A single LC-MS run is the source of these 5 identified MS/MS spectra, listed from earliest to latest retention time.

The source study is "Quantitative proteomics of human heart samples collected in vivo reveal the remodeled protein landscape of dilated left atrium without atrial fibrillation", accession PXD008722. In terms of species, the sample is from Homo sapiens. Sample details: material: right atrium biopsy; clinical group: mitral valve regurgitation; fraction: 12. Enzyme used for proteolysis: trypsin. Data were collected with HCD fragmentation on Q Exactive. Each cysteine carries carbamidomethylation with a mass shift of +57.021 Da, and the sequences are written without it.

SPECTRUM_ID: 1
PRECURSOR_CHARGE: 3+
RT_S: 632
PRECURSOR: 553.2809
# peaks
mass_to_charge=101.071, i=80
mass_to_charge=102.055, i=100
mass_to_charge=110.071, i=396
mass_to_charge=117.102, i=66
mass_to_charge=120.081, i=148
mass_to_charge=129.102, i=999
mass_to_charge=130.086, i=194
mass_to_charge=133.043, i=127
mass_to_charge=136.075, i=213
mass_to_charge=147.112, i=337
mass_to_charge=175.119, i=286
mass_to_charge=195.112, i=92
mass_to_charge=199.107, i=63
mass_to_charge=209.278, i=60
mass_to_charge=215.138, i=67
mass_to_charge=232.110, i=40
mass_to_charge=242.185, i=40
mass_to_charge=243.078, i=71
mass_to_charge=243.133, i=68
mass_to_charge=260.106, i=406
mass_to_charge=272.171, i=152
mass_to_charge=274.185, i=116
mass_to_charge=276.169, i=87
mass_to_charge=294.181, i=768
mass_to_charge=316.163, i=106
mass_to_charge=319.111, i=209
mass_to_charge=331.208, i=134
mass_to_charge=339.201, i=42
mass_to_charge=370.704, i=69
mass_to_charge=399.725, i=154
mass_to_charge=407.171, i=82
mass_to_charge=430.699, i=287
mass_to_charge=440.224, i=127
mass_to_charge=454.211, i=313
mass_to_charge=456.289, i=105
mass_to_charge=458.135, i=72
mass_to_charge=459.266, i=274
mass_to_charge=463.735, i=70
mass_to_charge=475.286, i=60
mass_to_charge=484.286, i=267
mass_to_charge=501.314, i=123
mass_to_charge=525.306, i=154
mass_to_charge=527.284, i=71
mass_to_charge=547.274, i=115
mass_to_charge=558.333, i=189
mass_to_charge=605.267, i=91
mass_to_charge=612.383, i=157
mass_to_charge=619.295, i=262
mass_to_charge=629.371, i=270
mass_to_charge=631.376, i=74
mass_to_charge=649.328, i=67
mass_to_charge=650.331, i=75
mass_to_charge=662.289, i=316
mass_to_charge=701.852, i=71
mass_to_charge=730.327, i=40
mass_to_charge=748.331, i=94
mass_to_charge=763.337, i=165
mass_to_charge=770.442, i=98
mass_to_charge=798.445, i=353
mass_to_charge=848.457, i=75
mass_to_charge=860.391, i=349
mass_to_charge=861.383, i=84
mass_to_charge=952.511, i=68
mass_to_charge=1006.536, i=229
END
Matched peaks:
  147.112 y1
  605.267 y5
  662.289 y6
  763.337 y7
  860.391 y8
  430.699 y8^2
  484.286 b4
  612.383 b5
  798.445 b7
  399.725 b7^2
  527.284 b10^2
  129.102 y1-H2O
  130.086 y1-NH3
  456.289 a4
  547.274 p-H2O^3
  102.055 imm. E
  133.043 imm. C(cam)
Sequence: REVVKGEPTGPCNSK - almost certain, 99%

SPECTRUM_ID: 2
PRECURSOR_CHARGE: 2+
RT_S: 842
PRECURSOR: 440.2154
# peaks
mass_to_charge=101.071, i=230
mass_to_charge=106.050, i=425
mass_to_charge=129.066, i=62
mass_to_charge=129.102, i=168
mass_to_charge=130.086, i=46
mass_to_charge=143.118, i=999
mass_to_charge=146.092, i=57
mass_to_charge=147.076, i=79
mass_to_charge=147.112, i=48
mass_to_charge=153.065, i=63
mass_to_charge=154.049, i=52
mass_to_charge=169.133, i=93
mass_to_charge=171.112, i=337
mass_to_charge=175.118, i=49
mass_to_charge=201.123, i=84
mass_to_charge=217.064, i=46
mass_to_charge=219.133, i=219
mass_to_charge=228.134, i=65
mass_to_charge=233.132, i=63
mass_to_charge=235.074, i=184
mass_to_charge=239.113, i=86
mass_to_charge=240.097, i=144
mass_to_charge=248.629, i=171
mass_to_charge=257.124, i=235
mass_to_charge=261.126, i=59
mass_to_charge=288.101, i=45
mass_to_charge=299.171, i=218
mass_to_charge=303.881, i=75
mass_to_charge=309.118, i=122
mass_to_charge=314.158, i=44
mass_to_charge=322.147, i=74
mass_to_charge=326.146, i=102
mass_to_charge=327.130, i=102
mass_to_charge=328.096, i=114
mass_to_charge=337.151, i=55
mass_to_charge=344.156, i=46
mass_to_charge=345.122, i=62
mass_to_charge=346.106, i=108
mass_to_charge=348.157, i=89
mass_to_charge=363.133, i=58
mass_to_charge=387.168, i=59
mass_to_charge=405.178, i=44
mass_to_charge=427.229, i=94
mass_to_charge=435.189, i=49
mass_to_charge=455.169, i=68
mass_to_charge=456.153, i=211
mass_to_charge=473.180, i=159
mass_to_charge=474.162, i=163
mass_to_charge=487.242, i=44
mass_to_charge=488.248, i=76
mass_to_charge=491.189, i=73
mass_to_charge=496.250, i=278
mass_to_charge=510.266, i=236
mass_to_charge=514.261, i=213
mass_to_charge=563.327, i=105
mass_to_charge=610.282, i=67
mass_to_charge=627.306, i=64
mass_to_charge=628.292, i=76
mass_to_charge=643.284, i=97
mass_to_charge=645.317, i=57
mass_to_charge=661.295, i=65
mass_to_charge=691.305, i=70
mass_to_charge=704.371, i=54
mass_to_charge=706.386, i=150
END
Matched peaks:
  106.050 y1
  219.133 y2
  171.112 b2
  299.171 b3
  427.229 b4
  514.261 b5
  661.295 b6
  201.123 y2-H2O
  348.157 y3-H2O
  435.189 y4-H2O
  645.317 y6-CH4SO
  691.305 y6-H2O
  496.250 b5-H2O
  643.284 b6-H2O
  143.118 a2
  217.064 int(SM[+15.9949]-H2O)
  228.134 int(VQ)
  233.132 int(M[+15.9949]L-CO)
  235.074 int(SM[+15.9949])
  257.124 int(QQ)
  261.126 int(M[+15.9949]L)
  326.146 int(QQS-H2O)
  344.156 int(QQS)
  345.122 int(QSM[+15.9949]-H2O)
  363.133 int(QSM[+15.9949])
  491.189 int(QQSM[+15.9949])
  101.071 imm. Q
Sequence: AVQQSM[+15.9949]LS - almost certain, 99%

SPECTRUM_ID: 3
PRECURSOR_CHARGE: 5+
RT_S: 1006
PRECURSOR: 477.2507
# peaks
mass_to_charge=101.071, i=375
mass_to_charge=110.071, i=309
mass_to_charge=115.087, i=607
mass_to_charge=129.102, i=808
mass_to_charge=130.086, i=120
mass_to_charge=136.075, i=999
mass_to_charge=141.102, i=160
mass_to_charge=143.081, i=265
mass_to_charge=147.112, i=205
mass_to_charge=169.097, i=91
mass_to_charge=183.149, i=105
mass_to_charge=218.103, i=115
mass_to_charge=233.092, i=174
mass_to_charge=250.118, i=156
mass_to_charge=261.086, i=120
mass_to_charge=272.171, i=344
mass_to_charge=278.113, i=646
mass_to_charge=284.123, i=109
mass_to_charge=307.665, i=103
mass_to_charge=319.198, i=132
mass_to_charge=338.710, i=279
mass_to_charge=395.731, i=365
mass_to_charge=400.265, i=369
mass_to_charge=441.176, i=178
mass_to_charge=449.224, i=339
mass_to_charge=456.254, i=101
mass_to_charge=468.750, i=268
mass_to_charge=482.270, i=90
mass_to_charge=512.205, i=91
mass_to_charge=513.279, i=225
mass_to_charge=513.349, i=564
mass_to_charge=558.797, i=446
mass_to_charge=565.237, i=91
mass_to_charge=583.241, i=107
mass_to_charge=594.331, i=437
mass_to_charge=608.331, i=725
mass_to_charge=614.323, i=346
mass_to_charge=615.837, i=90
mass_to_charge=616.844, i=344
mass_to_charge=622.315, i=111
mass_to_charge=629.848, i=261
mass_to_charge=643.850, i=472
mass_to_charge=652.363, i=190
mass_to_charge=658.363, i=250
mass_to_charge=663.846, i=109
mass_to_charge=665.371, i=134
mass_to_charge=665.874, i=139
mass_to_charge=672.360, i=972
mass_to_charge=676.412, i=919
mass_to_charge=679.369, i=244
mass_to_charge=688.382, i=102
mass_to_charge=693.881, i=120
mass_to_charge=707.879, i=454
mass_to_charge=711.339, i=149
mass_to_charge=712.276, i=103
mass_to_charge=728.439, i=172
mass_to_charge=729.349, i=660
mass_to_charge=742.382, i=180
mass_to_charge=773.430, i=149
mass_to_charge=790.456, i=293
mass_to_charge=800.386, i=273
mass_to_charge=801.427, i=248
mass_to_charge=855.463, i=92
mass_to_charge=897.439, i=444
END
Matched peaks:
  147.112 y1
  319.198 y3
  456.254 y4
  513.279 y5
  614.323 y6
  307.665 y6^2
  729.349 y7
  800.386 y8
  897.439 y9
  449.224 y9^2
  143.081 b2
  679.369 b13^2
  129.102 y1-H2O
  130.086 y1-NH3
  711.339 y7-H2O
  115.087 a2
  284.123 int(PAD)
  101.071 imm. Q
  110.071 imm. H
  136.075 imm. Y
Sequence: AAGSTRQPIRGYVQPADTGHTAK - almost certain, 99%
Likely interfering peptide: YNYLKPR, charge 2, m/z 477.26; its peaks: y2 272.171, b2 278.113, y3 400.265, b3 441.176, y4 513.349, y5 676.412, y6 790.456

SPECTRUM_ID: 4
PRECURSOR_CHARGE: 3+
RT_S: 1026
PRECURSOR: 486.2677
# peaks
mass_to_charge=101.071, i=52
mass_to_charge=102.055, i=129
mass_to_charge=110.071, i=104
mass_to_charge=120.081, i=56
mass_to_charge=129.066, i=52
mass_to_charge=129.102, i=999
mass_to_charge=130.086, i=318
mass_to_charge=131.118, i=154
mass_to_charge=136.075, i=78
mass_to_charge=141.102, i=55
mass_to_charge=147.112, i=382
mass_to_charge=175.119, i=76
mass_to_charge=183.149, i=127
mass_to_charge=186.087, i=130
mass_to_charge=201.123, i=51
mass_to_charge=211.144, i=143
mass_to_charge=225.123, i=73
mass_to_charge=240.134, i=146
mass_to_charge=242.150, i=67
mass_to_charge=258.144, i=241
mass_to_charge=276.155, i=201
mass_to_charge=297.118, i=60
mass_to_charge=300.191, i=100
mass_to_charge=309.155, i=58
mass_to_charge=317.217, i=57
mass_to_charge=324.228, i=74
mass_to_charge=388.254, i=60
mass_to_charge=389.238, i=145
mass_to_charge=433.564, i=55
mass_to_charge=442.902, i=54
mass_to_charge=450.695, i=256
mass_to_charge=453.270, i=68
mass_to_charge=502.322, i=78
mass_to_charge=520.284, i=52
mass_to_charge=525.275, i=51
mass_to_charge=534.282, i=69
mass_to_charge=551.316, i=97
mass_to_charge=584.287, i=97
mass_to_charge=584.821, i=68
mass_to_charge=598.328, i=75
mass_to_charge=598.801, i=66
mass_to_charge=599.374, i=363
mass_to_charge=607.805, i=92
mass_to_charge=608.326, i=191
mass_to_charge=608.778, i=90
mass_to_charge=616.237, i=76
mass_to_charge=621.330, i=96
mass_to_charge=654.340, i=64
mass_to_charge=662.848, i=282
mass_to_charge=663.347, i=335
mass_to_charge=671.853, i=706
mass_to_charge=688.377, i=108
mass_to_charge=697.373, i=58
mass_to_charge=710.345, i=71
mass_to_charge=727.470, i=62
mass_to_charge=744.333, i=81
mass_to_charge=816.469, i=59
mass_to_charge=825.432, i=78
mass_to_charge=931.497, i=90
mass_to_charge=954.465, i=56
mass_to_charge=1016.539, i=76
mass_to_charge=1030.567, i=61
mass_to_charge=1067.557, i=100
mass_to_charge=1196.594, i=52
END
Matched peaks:
  147.112 y1
  317.217 y3
  388.254 y4
  551.316 y5
  688.377 y6
  816.469 y7
  931.497 y8
  1030.567 y9
  608.326 y11^2
  242.150 b2
  129.102 y1-H2O
  130.086 y1-NH3
  300.191 y3-NH3
  663.347 y12-H2O^2
  225.123 b2-NH3
  101.071 imm. Q
  110.071 imm. H
  136.075 imm. Y
Sequence: LQGQVDKHYAGLK - almost certain, 99%

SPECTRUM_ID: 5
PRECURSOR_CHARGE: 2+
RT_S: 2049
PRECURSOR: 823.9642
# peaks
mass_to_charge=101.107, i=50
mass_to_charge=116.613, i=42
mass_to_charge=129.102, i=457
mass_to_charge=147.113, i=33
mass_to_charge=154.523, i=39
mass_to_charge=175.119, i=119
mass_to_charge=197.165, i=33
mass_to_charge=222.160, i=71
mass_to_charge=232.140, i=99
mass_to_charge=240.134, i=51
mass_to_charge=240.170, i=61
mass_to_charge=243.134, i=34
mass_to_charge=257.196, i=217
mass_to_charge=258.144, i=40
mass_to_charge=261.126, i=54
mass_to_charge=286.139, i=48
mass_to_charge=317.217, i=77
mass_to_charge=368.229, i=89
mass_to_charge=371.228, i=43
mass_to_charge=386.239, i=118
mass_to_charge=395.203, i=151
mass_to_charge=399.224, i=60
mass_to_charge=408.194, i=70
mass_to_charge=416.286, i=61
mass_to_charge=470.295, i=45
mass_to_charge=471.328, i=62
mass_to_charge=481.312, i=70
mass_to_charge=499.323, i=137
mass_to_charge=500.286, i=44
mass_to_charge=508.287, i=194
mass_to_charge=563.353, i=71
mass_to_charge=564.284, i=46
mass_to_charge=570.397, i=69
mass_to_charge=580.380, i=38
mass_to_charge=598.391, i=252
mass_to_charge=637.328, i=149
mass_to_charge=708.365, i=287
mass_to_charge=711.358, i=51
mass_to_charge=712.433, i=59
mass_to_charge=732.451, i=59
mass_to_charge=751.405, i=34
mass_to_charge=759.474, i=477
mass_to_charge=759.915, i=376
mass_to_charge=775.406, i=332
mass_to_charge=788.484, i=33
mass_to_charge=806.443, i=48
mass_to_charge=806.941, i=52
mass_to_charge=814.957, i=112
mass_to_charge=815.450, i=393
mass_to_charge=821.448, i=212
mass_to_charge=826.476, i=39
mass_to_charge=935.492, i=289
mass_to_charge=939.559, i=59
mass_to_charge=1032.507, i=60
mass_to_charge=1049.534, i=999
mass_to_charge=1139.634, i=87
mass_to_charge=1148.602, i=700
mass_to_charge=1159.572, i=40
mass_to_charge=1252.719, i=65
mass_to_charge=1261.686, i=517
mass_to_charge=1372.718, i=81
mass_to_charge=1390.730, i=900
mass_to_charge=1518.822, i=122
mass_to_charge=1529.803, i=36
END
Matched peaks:
  175.119 y1
  232.140 y2
  395.203 y3
  508.287 y4
  637.328 y5
  708.365 y6
  821.448 y7
  935.492 y8
  1049.534 y9
  1148.602 y10
  1261.686 y11
  1390.730 y12
  1518.822 y13
  759.915 y13^2
  257.196 b2
  386.239 b3
  499.323 b4
  598.391 b5
  712.433 b6
  826.476 b7
  939.559 b8
  1139.634 b10
  1252.719 b11
  1032.507 y9-NH3
  1372.718 y12-H2O
  751.405 y13-NH3^2
  240.170 b2-NH3
  368.229 b3-H2O
  481.312 b4-H2O
  580.380 b5-H2O
  101.107 a1
  471.328 a4
  570.397 a5
  814.957 p-H2O^2
  815.450 p-NH3^2
  240.134 int(KE-H2O)
  243.134 int(EL)
  258.144 int(KE)
  371.228 int(KEL)
  470.295 int(KELV)
Sequence: KKELVNNLAEIYGR - almost certain, 99%